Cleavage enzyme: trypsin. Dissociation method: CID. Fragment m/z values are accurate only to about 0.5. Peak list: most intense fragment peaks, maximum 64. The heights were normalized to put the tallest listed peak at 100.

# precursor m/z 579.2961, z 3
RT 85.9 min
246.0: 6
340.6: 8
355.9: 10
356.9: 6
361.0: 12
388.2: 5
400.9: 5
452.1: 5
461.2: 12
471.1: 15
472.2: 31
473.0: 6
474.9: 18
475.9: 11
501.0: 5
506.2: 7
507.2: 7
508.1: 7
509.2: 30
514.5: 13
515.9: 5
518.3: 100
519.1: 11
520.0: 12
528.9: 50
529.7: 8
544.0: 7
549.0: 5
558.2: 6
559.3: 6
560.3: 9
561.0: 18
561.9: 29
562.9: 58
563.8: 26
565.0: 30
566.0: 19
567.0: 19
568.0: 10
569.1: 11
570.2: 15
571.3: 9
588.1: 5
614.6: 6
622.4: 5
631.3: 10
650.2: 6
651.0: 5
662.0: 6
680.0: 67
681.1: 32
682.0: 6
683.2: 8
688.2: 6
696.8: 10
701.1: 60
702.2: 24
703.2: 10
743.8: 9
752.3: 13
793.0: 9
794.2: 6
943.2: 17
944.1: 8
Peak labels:
246.0  y2
361.0  y3
565.0  y5
680.0  y6
340.6  y6++
793.0  y7
461.2  y8++
518.3  y9++
631.3  y11++
752.3  y13++
474.9  b4
588.1  b5
701.1  b6
943.2  b8
472.2  b8++
528.9  b9++
614.6  b11++
688.2  b12++
662.0  y6-H2O
683.2  b6-H2O
681.1  y6 isotope
702.2  b6 isotope
794.2  y7 isotope
944.1  b8 isotope
Assignment: TMLELLNQLDGFDAR
Chance of being right: 0.99
PTMs: none
Precursor error: +3.1 ppm
Share of listed intensity explained: 54%
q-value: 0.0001
Measured neutral mass: 1734.866 Da